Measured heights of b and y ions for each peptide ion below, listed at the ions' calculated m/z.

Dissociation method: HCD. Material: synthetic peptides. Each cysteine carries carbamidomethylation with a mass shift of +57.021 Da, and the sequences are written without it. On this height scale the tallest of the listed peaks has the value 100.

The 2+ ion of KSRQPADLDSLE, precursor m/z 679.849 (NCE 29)
148.060 22 y1
261.145 29 y2
334.696 3 b6 2+
348.177 8 y3
372.235 7 b3
392.209 19 b7 2+
448.751 19 b8 2+
463.203 3 y4
500.294 16 b4
506.265 69 b9 2+
549.781 100 b10 2+
576.288 7 y5
606.323 82 b11 2+
668.384 14 b6
783.411 40 b7
859.404 5 y8
896.495 14 b8
1011.522 26 b9
1098.554 16 b10
1143.564 1 y10
1211.638 4 b11
1230.596 8 y11

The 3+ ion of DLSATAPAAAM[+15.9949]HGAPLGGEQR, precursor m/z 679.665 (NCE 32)
175.119 6 y1
229.118 35 b2
303.178 13 y2
316.150 11 b3
378.704 2 y7 2+
387.187 2 b4
488.235 3 b5
489.242 2 y4
511.262 7 y10 2+
546.263 8 y5
559.272 2 b6
584.780 3 y11 2+
620.299 6 y12 2+
655.817 9 y13 2+
656.325 7 b7
691.336 6 y14 2+
739.862 100 y15 2+
756.400 41 y7
775.381 24 y16 2+
825.904 21 y17 2+
827.437 9 y8
861.423 9 y18 2+
869.436 1 b10
884.458 31 y9
904.939 18 y19 2+
1021.517 23 y10
1168.553 4 y11
1239.590 2 y12
1310.627 3 y13
1381.664 1 y14
1478.717 5 y15

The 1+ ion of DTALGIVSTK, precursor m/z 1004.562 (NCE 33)
147.113 7 y1
217.082 4 b2
248.160 12 y2
288.119 21 b3
335.193 49 y3
401.203 15 b4
434.261 59 y4
458.225 100 b5
547.345 14 y5
571.309 49 b6
604.366 34 y6
670.377 14 b7
717.451 15 y7
757.409 3 b8
788.488 7 y8
889.535 8 y9

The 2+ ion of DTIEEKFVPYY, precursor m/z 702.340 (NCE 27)
182.081 27 y1
217.082 10 b2
330.166 4 b3
345.145 18 y2
442.197 100 y3
459.209 6 b4
481.745 2 b8 2+
530.271 7 b9 2+
541.266 4 y4
588.251 8 b5
594.303 1 y9 2+
716.346 5 b6
816.429 4 y6
863.415 21 b7
945.472 9 y7
962.483 66 b8
1059.536 2 b9
1074.514 12 y8
1187.598 3 y9
1222.599 9 b10

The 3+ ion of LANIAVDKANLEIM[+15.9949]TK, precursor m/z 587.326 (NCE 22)
185.128 14 b2
299.171 23 b3
412.255 10 b4
483.293 4 b5
505.785 1 b10 2+
508.280 3 y4
532.294 2 y9 2+
562.327 1 b11 2+
589.808 10 y10 2+
637.323 5 y5
639.342 26 y11 2+
674.861 100 y12 2+
731.403 18 y13 2+
750.407 2 y6
788.424 41 y14 2+
823.943 14 y15 2+
864.450 2 y7
935.487 2 y8

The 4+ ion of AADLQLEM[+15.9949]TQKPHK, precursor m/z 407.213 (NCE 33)
143.081 34 b2
147.113 33 y1
258.108 100 b3
284.172 18 y2
369.716 3 y6 2+
371.193 27 b4
381.224 48 y3
443.234 13 y7 2+
499.251 14 b5
507.755 14 y8 2+
509.319 11 y4
564.298 14 y9 2+
628.327 3 y10 2+
637.378 6 y5
738.426 16 y6
885.461 3 y7
1014.504 2 y8

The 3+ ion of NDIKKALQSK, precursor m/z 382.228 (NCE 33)
147.113 45 y1
181.605 2 y3 2+
230.077 38 b2
234.145 95 y2
238.147 5 y4 2+
273.666 2 y5 2+
337.713 20 y6 2+
343.161 7 b3
362.203 44 y3
392.240 5 b7 2+
401.761 100 y7 2+
456.269 2 b8 2+
458.303 70 y8 2+
475.287 53 y4
499.785 3 b9 2+
515.816 58 y9 2+
546.325 99 y5
599.351 1 b5
670.388 1 b6
674.420 83 y6
802.515 23 y7

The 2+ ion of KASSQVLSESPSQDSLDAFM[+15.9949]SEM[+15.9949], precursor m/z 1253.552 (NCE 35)
166.053 100 y1
200.139 7 b2
287.171 11 b3
295.096 28 y2
382.128 71 y3
502.262 14 b5
529.163 63 y4
601.330 67 b6
676.232 37 y5
714.414 88 b7
747.269 10 y6
766.365 4 b15 2+
801.446 26 b8
862.296 8 y7
880.421 6 b17 2+
915.939 2 b18 2+
930.489 48 b9
975.380 5 y8
1017.521 58 b10
1062.412 3 y9
1201.606 6 b12
1444.691 5 b14
1489.582 3 y13